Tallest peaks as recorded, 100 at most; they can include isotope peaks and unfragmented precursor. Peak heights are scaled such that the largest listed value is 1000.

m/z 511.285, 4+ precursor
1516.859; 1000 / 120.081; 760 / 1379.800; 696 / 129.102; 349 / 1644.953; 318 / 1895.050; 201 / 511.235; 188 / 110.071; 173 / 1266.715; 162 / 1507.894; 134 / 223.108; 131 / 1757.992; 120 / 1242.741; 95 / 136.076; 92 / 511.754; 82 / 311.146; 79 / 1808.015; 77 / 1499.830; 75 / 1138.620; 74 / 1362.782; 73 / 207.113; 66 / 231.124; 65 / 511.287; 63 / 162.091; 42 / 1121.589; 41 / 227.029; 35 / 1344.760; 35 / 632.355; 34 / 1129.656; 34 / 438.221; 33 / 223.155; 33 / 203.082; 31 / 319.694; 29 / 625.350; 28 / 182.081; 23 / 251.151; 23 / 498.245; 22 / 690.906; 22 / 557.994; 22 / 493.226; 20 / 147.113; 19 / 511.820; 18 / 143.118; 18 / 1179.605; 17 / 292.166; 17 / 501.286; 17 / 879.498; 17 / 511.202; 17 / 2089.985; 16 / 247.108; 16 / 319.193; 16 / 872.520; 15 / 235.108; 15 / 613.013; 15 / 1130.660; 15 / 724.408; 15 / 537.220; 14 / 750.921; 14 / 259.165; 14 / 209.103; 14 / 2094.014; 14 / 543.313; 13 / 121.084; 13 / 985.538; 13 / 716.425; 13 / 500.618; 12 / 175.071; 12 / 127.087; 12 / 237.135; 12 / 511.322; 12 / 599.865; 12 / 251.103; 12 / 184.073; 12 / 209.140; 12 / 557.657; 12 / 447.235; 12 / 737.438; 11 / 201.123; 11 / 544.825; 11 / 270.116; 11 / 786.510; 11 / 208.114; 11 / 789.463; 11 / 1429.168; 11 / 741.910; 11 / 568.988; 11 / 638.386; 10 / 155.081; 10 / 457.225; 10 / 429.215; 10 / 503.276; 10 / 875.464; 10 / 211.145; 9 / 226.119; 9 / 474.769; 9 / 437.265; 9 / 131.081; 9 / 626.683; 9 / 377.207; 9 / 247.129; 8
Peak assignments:
447.235	y3
716.425	y5
872.520	y6
501.286	y7++
1138.620	y8
1266.715	y9
1379.800	y10
1516.859	y11
1644.953	y12
1808.015	y13
1895.050	y14
632.355	y14+++
235.108	b2
1121.589	y8-NH3
625.350	y9-NH3++
1362.782	y10-NH3
1499.830	y11-NH3
207.113	a2
511.287	parent++++
223.108	int SY-CO
223.155	int HL-CO
251.103	int SY
251.151	int HL
292.166	int YK
110.071	H immonium
120.081	F immonium
136.076	Y immonium
121.084	F immonium M+1
208.114	a2 M+1
Match: FSYKHLKHERLRKYH (99%)
Formula: C95H144N30O21; Bonds covered: 11 of 14; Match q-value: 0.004; Taxon: Homo sapiens; Measured neutral mass: 2041.111 Da; Order not fixed by the main ion series: L11-R12, K13-H15

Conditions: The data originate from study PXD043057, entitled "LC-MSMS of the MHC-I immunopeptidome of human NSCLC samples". This one is from Homo sapiens. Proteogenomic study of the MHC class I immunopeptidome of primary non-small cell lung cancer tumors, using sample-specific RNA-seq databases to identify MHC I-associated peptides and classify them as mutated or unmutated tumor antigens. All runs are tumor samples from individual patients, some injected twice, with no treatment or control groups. Experimental condition: material: lung tumor tissue; clinical group: non-small cell lung carcinoma; extract: MHC class I immunoprecipitation (W6/32), eluted peptides. No digest: the peptides were measured without adding a protease. Data acquired on orbitrap.